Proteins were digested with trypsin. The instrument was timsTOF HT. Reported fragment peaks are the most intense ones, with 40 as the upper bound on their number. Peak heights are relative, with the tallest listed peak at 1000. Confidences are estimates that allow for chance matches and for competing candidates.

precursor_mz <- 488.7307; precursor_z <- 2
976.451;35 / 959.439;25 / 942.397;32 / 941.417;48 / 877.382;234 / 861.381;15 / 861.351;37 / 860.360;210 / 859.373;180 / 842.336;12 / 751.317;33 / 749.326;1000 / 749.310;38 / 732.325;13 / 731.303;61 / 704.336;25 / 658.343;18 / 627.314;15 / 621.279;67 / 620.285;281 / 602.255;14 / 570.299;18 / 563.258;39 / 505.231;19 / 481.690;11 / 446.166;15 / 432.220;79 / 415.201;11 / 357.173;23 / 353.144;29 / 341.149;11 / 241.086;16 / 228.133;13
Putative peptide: VQEGMQER
ID confidence: confident, 99%
Calculated monoisotopic mass: 975.4444 Da
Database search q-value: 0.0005
Residues the ladder does not order: Q6-R8
Ions assigned: y3 (432.220); y4 (563.258); y5 (620.285); y6 (749.326); y7 (877.382); b2 (228.133); b3 (357.173); y3-NH3 (415.201); y6-H2O (731.303); y7-H2O (859.373); y7-NH3 (860.360); p (976.451)